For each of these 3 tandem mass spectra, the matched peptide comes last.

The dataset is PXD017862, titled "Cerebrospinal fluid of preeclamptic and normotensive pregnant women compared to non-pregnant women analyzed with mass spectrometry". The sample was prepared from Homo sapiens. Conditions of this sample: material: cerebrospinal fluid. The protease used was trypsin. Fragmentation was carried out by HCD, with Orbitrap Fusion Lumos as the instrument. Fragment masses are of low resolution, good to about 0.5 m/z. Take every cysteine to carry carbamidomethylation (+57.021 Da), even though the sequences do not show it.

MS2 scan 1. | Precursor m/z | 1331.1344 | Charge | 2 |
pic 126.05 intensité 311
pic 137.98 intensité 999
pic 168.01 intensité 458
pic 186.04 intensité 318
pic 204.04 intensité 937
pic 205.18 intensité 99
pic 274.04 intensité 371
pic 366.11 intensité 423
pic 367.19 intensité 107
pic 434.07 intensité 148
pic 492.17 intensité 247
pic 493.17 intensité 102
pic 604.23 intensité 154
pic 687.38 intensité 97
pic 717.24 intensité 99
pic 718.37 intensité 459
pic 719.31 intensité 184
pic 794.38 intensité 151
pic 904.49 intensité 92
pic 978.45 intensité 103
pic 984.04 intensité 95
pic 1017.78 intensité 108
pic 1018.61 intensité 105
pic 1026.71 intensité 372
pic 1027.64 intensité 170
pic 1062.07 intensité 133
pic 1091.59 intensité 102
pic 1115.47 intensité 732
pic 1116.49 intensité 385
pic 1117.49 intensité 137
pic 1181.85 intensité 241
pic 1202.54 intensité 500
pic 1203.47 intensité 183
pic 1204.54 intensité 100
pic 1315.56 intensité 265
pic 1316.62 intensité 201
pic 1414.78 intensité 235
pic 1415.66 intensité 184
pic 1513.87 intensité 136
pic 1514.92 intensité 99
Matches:
1) AVCSGEITDSAGVVLSPNWPEPYGR (confident, 99%)
From protein: Seizure protein 6 homolog (SEZ6, Q53EL9)
Location: 591-615
Stretches of unproven order: A1-E6, T8-A11, P17-N18, P20-E21, P22-R25
Ion assignments:
- 492.17: y4
- 493.17: y4 isotope
- 604.23: b6
- 717.24: b7
- 718.37: y6
- 719.31: y6 isotope
- 904.49: y7
- 1091.59: b11
- 1115.47: y9
- 1116.49: y9 isotope
- 1202.54: y10
- 1203.47: y10 isotope
- 1315.56: y11
- 1316.62: y11 isotope
- 1414.78: y12
- 1415.66: y12 isotope
- 1513.87: y13
- 1514.92: y13 isotope

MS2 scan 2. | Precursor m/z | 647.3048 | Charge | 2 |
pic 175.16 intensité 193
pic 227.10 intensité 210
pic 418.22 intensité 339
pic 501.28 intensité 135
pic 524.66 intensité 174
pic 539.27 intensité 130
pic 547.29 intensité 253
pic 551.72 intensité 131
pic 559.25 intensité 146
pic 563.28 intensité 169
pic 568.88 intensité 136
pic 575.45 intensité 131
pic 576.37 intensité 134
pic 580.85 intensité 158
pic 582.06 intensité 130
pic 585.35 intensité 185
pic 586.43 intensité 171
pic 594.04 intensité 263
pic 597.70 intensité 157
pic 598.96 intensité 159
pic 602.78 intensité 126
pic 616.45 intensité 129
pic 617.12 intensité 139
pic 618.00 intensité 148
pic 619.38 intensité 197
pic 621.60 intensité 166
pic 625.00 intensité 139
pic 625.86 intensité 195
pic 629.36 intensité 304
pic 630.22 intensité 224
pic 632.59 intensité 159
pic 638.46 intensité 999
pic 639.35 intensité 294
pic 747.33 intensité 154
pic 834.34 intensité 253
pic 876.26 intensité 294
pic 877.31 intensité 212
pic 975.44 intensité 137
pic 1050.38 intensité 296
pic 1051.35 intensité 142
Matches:
1) SRSETGEEVGSR (confident, 99%)
From protein: Zona pellucida sperm-binding protein 2 (ZP2, Q05996)
Location: 687-698
Stretches of unproven order: S1-R2, S3-E4, T5-E7, G10-S11
Ion assignments:
- 175.16: y1
- 227.10: b2-NH3
- 418.22: y4
- 547.29: y5
- 638.46: parent-H2O++
- 747.33: b7
- 834.34: y8
- 876.26: b8
- 877.31: b8 isotope
- 975.44: b9
- 1050.38: y10
- 1051.35: y10 isotope

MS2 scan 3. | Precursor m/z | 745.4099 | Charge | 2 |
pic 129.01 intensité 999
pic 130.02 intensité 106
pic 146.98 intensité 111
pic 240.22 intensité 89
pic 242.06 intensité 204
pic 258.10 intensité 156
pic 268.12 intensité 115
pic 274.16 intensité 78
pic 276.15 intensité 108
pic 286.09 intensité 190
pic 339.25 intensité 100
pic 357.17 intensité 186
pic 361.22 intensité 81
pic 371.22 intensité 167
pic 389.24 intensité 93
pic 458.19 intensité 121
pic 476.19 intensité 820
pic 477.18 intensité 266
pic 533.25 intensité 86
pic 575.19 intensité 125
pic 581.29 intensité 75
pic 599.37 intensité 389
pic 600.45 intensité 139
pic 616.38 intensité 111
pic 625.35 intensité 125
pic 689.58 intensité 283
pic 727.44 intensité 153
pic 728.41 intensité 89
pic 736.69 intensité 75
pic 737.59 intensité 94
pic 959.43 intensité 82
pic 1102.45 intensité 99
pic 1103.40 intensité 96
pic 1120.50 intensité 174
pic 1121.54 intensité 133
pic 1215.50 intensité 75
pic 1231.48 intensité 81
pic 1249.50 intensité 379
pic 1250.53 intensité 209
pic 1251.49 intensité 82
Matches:
1) QELDLRIGAAFTR (fairly confident, 85%)
From protein: DNA topoisomerase 3-alpha (TOP3A, Q13472)
Location: 208-220
Stretches of unproven order: Q1-E2, D4-L5, R6-F11, T12-R13
Ion assignments:
- 240.22: b2-H2O
- 258.10: b2
- 276.15: y2
- 371.22: b3
- 458.19: a4
- 476.19: y4-H2O
- 477.18: y4-H2O isotope
- 581.29: b5-H2O
- 599.37: b5
- 600.45: b5 isotope
- 727.44: a6
- 736.69: parent-H2O++
- 1215.50: y11-NH3